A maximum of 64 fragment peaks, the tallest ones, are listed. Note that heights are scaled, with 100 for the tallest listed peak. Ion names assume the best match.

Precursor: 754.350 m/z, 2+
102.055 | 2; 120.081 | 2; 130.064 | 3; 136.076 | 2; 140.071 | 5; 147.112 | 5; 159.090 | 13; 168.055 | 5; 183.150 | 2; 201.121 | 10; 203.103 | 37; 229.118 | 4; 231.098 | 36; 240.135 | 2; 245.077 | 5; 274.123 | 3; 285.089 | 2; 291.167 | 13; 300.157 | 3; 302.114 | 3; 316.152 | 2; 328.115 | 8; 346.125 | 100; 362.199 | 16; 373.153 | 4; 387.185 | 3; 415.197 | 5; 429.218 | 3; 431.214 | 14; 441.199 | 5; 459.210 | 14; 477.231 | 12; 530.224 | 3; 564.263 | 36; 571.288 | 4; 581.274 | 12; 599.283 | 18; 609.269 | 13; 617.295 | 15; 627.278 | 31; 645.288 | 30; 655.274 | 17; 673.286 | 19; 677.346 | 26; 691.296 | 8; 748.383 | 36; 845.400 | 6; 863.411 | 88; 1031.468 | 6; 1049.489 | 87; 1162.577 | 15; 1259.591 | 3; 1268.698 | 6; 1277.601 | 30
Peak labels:
mz,ion
147.112,y1 +K
291.167,y3 +SG
477.231,y5 +DA
564.263,y6 +S
677.346,y7 +L
748.383,y8 +A
863.411,y9 +D
1049.489,y10 +W
1162.577,y11 +L
1277.601,y12 +D
231.098,b2 +TE
346.125,b3 +D
459.210,b4 +L
645.288,b5 +W
1031.468,b9
845.400,y9-H2O
1259.591,y12-H2O
328.115,b3-H2O
441.199,b4-H2O
627.278,b5-H2O
203.103,a2
431.214,a4
617.295,a5
229.118,int(DL)
245.077,int(ED)
300.157,int(DAL)
302.114,int(WD)
316.152,int(LSD)
373.153,int(WDA)
387.185,int(DALS)
415.197,int(DLW)
530.224,int(DLWD)
102.055,E immonium
159.090,W immonium
Top hit: TEDLWDALSDASGK, 99%
PTMs: none
Calculated monoisotopic mass: 1506.6838 Da
Explained intensity: 82%
Bond coverage: 10 of 13
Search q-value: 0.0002
Neutral mass: 1506.685 Da

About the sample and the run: Digestion: trypsin.